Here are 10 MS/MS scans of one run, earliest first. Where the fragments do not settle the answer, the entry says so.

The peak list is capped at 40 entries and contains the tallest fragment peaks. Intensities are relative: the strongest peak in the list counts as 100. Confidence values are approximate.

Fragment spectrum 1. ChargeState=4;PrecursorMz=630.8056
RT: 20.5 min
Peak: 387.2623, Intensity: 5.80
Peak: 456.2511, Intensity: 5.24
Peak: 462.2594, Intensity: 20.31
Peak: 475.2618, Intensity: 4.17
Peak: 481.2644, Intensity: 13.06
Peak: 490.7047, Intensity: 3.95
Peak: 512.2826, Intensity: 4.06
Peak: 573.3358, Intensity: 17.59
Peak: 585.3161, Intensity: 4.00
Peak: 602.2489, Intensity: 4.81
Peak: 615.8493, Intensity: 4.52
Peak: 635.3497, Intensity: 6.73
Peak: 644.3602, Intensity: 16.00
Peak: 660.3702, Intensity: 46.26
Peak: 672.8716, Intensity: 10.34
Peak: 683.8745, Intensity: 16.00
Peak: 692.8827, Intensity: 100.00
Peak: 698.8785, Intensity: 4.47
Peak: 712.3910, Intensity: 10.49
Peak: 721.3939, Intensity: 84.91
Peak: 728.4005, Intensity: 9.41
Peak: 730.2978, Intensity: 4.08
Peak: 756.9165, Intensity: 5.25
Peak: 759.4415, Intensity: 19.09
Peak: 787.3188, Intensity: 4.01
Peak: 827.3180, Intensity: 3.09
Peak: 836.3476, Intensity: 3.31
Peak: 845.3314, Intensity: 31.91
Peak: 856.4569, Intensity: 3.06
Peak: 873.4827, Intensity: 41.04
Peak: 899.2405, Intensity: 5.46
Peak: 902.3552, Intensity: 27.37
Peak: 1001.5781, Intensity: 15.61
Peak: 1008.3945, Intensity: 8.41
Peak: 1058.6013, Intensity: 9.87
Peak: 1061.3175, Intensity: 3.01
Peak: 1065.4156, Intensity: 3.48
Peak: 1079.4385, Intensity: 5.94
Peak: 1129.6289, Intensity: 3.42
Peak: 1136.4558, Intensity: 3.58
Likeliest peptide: DQKGGDEDYAPGTQK(cam)NVSGEVIR (prob. 45%) or DQK(cam)GGDEDYAPGTQKNVSGEVIR (prob. 5%)
The doubt is over which residue is modified.
Measured neutral mass: 2519.193 Da
Marked peaks (first sequence):
y13 3+	481.2644
y5	573.3358
y10-NH3 2+	585.3161
y11-H2O 2+	635.3497
y11 2+	644.3602
y6	660.3702
y12 2+	672.8716
y13-H2O 2+	712.3910
y13 2+	721.3939
b7	730.2978
y14 2+	756.9165
y7	759.4415
b8-H2O	827.3180
b8	845.3314
y8-NH3	856.4569
y8	873.4827
b9	1008.3945
y9	1058.6013
b10	1079.4385

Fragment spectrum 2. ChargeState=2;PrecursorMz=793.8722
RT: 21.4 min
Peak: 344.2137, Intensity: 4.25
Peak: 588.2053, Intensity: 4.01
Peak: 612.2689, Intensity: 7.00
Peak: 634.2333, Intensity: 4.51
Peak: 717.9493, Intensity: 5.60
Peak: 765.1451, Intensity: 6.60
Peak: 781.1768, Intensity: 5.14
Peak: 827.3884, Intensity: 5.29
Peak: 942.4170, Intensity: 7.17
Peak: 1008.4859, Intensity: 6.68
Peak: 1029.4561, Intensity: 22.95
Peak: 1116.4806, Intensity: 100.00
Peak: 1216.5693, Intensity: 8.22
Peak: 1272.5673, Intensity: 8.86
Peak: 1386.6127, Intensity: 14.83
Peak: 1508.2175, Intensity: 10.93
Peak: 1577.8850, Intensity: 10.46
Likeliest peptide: LSGGGVSSDDSYVSTR (prob. 90%)
Measured neutral mass: 1585.730 Da
Marked peaks:
y7	827.3884
y8	942.4170
y9	1029.4561
y10	1116.4806
y12	1272.5673
y14	1386.6127

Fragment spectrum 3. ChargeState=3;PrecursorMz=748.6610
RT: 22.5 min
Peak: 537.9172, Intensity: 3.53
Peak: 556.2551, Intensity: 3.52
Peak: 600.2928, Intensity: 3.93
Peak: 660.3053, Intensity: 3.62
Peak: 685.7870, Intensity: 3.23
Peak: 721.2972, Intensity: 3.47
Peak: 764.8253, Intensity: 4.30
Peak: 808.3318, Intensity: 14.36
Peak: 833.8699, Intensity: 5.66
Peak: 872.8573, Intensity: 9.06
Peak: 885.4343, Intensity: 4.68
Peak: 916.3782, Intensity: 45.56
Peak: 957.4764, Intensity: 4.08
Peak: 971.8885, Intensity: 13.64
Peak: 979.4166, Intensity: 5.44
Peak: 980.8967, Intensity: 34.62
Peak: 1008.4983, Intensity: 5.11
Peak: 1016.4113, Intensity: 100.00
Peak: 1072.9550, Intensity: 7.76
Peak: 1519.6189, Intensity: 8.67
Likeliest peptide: VLAESESSAFEDQC(cam)GR(me)C(cam)ER (prob. 50%) or VLAESESSAFEDQC(cam)GRC(cam)E(me)R (prob. 20%) or VLAESESSAFE(me)DQC(cam)GRC(cam)ER (prob. 5%) or VLAESESSAFEDQC(cam)GRC(cam)ER(me) (prob. 5%)
The doubt is over which residue is modified.
Measured neutral mass: 2242.961 Da
Marked peaks (first sequence):
y10 2+	685.7870
y11 2+	721.2972
y12 2+	764.8253
y13 2+	808.3318
y14 2+	872.8573
y15 2+	916.3782
y16-H2O 2+	971.8885
y7	979.4166
y16 2+	980.8967
y17 2+	1016.4113
y18 2+	1072.9550

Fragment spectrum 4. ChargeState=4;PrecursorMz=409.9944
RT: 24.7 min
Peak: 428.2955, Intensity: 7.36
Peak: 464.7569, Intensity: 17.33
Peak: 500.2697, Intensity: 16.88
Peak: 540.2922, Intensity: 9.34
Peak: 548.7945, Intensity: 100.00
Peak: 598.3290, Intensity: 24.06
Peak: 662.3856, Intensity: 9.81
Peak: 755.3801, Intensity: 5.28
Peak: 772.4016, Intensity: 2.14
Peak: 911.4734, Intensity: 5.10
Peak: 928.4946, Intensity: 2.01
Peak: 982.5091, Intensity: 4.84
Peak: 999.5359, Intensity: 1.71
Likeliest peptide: ISLKVPAGVD(-h2o)SGSRLR (prob. 25%) or ISLKVPAGVDS(-h2o)GSRLR (prob. 5%) or ISLKVPAGVDSGS(-h2o)RLR (prob. 5%)
The doubt is over which residue is modified.
Measured neutral mass: 1635.948 Da
Marked peaks (first sequence):
y9 2+	464.7569
y10 2+	500.2697
y11-NH3 2+	540.2922
y11 2+	548.7945
y12 2+	598.3290
y13 2+	662.3856
y7-NH3	755.3801
y7	772.4016
y9-NH3	911.4734
y9	928.4946
y10-NH3	982.5091
y10	999.5359

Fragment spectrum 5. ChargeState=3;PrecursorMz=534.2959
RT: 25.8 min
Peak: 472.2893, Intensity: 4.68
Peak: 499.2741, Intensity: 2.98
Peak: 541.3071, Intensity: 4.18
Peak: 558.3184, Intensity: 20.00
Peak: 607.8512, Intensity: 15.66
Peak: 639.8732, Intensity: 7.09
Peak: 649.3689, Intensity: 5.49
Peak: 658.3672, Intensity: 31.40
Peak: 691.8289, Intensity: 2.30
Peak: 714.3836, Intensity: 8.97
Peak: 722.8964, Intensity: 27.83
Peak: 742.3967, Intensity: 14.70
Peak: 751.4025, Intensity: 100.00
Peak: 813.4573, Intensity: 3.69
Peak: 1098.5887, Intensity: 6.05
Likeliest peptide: VGETVD(cam)LVGLRETR (prob. 35%)
Measured neutral mass: 1599.866 Da
Marked peaks:
y8 2+	472.2893
y9 2+	558.3184
y10 2+	607.8512
y11-H2O 2+	649.3689
y11 2+	658.3672
y6-NH3	714.3836
y12 2+	722.8964
y13-H2O 2+	742.3967
y13 2+	751.4025
y7-NH3	813.4573
y9-NH3	1098.5887

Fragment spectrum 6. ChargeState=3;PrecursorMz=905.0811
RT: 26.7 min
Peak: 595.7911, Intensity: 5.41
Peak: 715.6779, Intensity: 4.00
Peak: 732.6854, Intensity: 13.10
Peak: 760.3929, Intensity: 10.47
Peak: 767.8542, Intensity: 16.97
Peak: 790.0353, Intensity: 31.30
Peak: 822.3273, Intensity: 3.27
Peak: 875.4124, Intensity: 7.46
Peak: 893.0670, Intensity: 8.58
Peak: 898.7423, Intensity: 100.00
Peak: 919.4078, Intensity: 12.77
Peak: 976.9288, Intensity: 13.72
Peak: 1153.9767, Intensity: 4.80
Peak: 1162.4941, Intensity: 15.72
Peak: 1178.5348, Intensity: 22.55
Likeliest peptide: QTDGDRWRGLAYDTSDDQQDITR via the M+1 peak (prob. 60%)
Measured neutral mass: 2712.221 Da (M+1 peak)
Marked peaks:
y6	760.3929
b13 2+	767.8542
y20 3+	790.0353
y7	875.4124
precursor-H2O 3+	898.7423
b16 2+	919.4078
b17 2+	976.9288
b20-NH3 2+	1153.9767
b20 2+	1162.4941
y10	1178.5348

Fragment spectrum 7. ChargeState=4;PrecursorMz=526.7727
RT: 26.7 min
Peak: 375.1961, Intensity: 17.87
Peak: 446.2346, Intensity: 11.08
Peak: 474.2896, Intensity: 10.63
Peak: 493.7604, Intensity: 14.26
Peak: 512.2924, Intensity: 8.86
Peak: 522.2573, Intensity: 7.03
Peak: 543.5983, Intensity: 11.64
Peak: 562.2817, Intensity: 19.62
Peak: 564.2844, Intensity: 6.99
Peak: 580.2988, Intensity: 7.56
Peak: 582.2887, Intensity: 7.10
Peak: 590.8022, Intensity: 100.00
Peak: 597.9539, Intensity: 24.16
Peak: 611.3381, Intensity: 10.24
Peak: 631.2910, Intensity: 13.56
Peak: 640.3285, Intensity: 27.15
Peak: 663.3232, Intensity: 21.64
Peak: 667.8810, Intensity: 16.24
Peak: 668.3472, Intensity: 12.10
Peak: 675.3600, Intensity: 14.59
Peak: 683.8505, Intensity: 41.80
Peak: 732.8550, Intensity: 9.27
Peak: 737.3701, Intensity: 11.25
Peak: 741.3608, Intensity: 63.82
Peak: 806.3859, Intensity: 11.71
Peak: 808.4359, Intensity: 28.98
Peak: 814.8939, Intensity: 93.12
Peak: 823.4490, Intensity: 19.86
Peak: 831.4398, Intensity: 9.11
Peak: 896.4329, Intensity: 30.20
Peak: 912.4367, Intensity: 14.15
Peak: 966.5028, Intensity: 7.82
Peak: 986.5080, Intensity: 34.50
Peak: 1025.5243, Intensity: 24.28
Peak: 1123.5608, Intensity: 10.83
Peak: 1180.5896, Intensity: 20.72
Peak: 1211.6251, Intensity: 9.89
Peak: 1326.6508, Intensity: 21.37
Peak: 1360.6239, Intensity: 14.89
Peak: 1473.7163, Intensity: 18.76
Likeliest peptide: AKLYFDSVGHYSRPDVLH (prob. 99%)
Measured neutral mass: 2103.062 Da
Marked peaks:
y9 3+	375.1961
y8 2+	493.7604
y14 3+	543.5983
y9 2+	562.2817
y5	580.2988
y10-NH3 2+	582.2887
y10 2+	590.8022
y15 3+	597.9539
y11 2+	640.3285
y12 2+	683.8505
y13-NH3 2+	732.8550
y13 2+	741.3608
y14-NH3 2+	806.3859
y14 2+	814.8939
y7	823.4490
y15 2+	896.4329
b17-NH3 2+	966.5028
y8	986.5080
y9	1123.5608
y10	1180.5896

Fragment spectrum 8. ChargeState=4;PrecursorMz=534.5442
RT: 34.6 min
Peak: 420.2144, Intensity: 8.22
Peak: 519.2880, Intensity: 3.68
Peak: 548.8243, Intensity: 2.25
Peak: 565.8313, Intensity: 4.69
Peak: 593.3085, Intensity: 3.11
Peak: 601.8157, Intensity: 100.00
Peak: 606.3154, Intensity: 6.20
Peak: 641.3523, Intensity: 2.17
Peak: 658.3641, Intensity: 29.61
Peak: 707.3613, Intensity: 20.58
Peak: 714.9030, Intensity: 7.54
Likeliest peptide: RDGYGRLVLGDIITSVN(deam)GTK (prob. 85%)
Taxon: Arabidopsis thaliana
Measured neutral mass: 2134.148 Da
Marked peaks:
y4	420.2144
y5	519.2880
b11-NH3 2+	593.3085
b11 2+	601.8157
y6	606.3154
b12 2+	658.3641
y7	707.3613
b13 2+	714.9030

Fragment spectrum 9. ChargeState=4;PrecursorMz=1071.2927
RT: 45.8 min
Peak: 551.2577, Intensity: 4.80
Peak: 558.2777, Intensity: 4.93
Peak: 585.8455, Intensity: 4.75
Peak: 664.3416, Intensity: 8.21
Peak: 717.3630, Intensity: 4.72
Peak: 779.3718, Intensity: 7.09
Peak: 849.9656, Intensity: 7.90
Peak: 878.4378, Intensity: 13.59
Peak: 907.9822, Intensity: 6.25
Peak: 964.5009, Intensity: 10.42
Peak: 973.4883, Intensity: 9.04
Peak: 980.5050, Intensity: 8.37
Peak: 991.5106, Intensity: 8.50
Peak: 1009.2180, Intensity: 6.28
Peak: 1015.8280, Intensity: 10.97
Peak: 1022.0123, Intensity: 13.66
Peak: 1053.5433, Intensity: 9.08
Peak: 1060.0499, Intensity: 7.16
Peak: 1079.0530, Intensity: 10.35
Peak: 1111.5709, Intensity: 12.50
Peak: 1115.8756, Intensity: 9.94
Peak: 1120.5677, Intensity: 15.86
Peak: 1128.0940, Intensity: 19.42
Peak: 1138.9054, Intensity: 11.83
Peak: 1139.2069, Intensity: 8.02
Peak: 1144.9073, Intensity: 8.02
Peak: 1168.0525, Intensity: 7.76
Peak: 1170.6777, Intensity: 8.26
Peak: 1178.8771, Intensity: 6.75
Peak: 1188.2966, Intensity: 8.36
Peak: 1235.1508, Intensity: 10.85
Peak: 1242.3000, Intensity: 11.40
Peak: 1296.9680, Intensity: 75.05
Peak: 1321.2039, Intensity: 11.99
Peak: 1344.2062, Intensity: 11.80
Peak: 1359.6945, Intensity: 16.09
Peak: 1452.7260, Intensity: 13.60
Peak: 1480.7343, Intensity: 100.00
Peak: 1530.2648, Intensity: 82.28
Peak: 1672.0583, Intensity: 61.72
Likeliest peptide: TVWGNPANVANVVGGETFDVVLDNN(deam)GKDLDTVRPVVDWAK (prob. 80%) or TVWGNPANVANVVGGETFDVVLDN(deam)NGKDLDTVRPVVDWAK (prob. 10%)
The doubt is over which residue is modified.
Measured neutral mass: 4281.142 Da
Marked peaks (first sequence):
b5	558.2777
y10 2+	585.8455
y15 2+	849.9656
y17 2+	964.5009
y18 2+	1022.0123
y29 3+	1053.5433
y20 2+	1128.0940
y10	1170.6777
y22 2+	1235.1508
y35 3+	1242.3000
y27 2+	1480.7343
y28 2+	1530.2648

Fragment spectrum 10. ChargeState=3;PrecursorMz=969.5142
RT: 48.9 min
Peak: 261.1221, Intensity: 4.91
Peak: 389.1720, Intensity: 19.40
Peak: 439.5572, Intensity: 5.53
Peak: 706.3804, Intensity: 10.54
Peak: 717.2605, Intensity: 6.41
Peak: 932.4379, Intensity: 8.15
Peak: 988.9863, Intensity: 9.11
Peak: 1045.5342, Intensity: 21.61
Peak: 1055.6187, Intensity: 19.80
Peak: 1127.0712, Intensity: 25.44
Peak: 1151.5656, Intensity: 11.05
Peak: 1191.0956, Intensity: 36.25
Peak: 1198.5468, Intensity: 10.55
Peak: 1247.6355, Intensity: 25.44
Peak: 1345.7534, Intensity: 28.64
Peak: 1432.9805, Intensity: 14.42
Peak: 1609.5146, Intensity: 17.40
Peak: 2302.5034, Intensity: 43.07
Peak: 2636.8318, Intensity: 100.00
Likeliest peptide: ALNLLQYLLQEDDSDRSIATGLGFPR via the M+1 peak (prob. 60%)
Measured neutral mass: 2905.521 Da (M+1 peak)
Marked peaks:
y17 2+	932.4379
y18 2+	988.9863
y19 2+	1045.5342
y20 2+	1127.0712
y21 2+	1191.0956
y22 2+	1247.6355

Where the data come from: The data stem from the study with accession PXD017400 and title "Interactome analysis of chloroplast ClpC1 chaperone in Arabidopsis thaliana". The biological material was derived from Arabidopsis thaliana. Recorded for this sample: material: rosette leaf, StrepTactin affinity eluate. The proteins underwent trypsin digestion. What were the spectra measured on? Q Exactive.